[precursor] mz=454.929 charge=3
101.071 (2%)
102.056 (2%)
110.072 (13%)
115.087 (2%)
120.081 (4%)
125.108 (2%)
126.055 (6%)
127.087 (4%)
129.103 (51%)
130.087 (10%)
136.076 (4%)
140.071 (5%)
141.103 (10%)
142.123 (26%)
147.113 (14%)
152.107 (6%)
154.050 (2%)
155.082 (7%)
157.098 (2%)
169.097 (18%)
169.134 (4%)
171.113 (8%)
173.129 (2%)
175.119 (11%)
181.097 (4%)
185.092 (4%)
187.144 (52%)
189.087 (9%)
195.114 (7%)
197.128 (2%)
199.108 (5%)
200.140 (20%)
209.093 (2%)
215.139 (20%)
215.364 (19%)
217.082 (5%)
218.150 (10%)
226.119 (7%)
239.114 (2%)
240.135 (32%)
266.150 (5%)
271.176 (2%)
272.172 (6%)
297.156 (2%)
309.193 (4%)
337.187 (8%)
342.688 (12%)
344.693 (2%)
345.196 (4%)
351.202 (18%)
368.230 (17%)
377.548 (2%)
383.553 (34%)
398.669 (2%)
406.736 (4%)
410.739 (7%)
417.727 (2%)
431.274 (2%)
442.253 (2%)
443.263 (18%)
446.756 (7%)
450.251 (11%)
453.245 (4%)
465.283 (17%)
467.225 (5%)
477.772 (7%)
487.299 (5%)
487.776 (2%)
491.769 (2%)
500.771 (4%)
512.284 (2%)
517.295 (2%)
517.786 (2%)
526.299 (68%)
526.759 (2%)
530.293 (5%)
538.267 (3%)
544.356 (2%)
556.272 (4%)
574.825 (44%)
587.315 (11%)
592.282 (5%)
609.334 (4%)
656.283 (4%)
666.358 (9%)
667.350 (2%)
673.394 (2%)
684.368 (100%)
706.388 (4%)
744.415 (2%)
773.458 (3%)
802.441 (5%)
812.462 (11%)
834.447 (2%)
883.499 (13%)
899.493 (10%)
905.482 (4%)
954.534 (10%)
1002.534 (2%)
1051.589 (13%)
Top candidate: ITPPAAKPGSPQAK
Est. probability: 99%
Formula: C61H103N17O18 | Monoisotopic mass: 1361.7667 Da | Intensity explained: 74% | Protein's organism: Homo sapiens | Observed mass: 1361.765 Da | Residues whose order the peaks leave open: I1-T2, P11-Q12
Fragment annotation:
  101.071 Q immonium
  127.087 internal PG-CO
  129.103 y1-H2O
  130.087 y1-NH3
  141.103 internal PA-CO
  147.113 y1
  155.082 internal PG
  157.098 internal SP-CO
  169.097 internal PA
  171.113 internal TP-CO
  181.097 internal TP-H2O
  185.092 internal SP
  187.144 a2
  195.114 internal PP
  197.128 b2-H2O
  199.108 internal TP
  200.140 y2-H2O
  215.139 b2
  218.150 y2
  226.119 internal PQ
  240.135 internal PAA
  266.150 internal PPA
  271.176 internal AAK
  297.156 internal PQA
  337.187 internal PPAA
  342.688 y7²⁺
  351.202 y11³⁺
  368.230 internal PAAK
  383.553 y12³⁺
  406.736 y8²⁺
  442.253 y9²⁺
  443.263 y4
  465.283 internal PPAAK
  467.225 internal PGSPQ
  477.772 y10²⁺
  512.284 y5-H2O
  517.295 y11-H2O²⁺
  517.786 y11-NH3²⁺
  526.299 y11²⁺
  530.293 y5
  574.825 y12²⁺
  587.315 y6
  666.358 y7-H2O
  684.368 y7
  812.462 y8
  883.499 y9
  954.534 y10
  1051.589 y11

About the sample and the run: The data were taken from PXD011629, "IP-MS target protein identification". Experimental condition: material: SDS-PAGE gel band of immunoprecipitate; treatment: immunoprecipitation with monoclonal antibody; extract: antibody pull-down, in-gel digest. Proteolysis was carried out with trypsin. Note that fragmentation was by HCD.